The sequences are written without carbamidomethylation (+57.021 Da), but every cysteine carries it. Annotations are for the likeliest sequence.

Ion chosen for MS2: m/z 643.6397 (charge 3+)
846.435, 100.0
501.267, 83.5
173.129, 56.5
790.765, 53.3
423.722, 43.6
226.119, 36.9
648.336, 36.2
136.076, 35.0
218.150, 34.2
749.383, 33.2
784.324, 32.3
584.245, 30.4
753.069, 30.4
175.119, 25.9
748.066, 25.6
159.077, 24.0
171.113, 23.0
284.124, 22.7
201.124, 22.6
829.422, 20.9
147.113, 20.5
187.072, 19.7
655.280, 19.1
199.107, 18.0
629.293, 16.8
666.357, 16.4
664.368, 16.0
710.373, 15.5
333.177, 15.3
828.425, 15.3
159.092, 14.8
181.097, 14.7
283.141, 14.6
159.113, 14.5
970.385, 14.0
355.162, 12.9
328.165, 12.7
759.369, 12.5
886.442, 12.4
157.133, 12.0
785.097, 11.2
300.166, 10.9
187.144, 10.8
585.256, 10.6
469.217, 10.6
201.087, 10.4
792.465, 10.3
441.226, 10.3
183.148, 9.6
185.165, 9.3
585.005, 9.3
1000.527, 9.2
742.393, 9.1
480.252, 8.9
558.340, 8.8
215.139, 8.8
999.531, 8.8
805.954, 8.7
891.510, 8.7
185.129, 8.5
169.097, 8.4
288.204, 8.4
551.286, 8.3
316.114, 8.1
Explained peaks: y1 at 147.113 | y2 at 218.150 | y3 at 333.177 | y5 at 501.267 | y6 at 648.336 | y7 at 749.383 | y8 at 846.435 | y8²⁺ at 423.722 | y14²⁺ at 759.369 | b2 at 187.072 | b3 at 284.124 | b6 at 655.280 | b9 at 970.385 | y2-NH3 at 201.124 | y8-H2O at 828.425 | a2 at 159.077 | int(AP) at 169.097 | int(PT-CO) at 171.113 | int(PT-H2O) at 181.097 | int(PT) at 199.107 | int(AE) at 201.087 | int(PQ) at 226.119 | int(PQG) at 283.141 | int(DAE) at 316.114 | int(PADA) at 355.162 | int(PQGW) at 469.217 | int(PQGWD) at 584.245 | int(PTFPAD) at 629.293 | Imm-W at 159.092
Best hit: DAPQGWDAELPTFPADAK
Confidence: 0.99
Molecular formula: C87H125N21O29
Theoretical neutral mass: 1927.8952 Da
Precursor mass error: +1.1 ppm
Share of listed intensity explained: 56%
Bonds covered: 12 of 17
Source protein: Transketolase (tkt, Q1CVV7)
Location: 351-368
Organism: Myxococcus xanthus
Measured neutral mass: 1927.897 Da
Order taken from the database: D1-A2, G5-W6, D7-E9, P14-A15

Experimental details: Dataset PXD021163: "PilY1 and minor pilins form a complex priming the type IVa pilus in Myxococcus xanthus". The sample analysed here came from Myxococcus xanthus DK 1622. Sample conditions: strain: DK1622 derivative. Enzyme used for proteolysis: trypsin. Spectra were acquired on Q Exactive.